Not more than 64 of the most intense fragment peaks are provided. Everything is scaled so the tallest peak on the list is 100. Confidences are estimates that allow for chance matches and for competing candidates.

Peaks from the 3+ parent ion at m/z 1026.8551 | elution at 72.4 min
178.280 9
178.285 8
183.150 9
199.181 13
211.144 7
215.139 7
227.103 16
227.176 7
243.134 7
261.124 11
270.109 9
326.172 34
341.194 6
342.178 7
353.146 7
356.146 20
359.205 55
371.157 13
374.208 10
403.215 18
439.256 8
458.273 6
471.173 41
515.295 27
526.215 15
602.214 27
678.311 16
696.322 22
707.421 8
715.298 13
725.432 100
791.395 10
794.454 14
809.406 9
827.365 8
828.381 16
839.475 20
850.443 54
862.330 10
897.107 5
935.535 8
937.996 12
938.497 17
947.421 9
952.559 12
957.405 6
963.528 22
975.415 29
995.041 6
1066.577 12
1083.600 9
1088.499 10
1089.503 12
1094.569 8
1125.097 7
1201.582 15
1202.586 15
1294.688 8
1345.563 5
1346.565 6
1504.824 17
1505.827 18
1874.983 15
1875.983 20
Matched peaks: 359.205 (y(3)); 458.273 (y(4)); 515.295 (y(5)); 725.432 (y(7)); 839.475 (y(8)); 952.559 (y(9)); 1083.600 (y(10)); 439.256 (b(4)); 341.194 (y(3)-H2O); 342.178 (y(3)-NH3); 707.421 (y(7)-H2O); 935.535 (y(9)-NH3); 1066.577 (y(10)-NH3); 1294.688 (y(12)-NH3); 1504.824 (y(14)-NH3); 1874.983 (y(18)-NH3); 937.996 (y(18)-NH3 2+); 270.109 (internal-PDG); 326.172 (internal-VPE); 356.146 (internal-PEE); 371.157 (internal-PDGT); 374.208 (internal-PYL); 471.173 (internal-PEED); 602.214 (internal-PEEDM); 938.497 (y(18)-NH3 2+ isotope); 1505.827 (y(14)-NH3 isotope); 1875.983 (y(18)-NH3 isotope)
Peptide call: LVPEEDMPYLPDGTPIDIMLNPLGVPSR
Confidence: probable, 90%
Could also be: none
Theoretical neutral mass: 3077.5453 Da; Mass error: -0.6 ppm; Share of listed intensity explained: 54%; Bonds covered: 8 of 27; Measured neutral mass: 3077.543 Da; Order not shown by the fragments: L1-E4, E5-I18, P22-L23, P26-R28

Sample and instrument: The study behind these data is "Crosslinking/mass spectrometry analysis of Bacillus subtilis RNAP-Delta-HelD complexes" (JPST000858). Conditions of this sample: organism: Bacillus subtilis; material: purified RNA polymerase complex; genotype: RNAP from helD and rpoE (delta) deletion strain; treatment: delta and HelD added; extract: SEC-enriched crosslinked peptides; fraction: SEC fraction 5. The digest was prepared with trypsin. Source instrument: Orbitrap Fusion Lumos.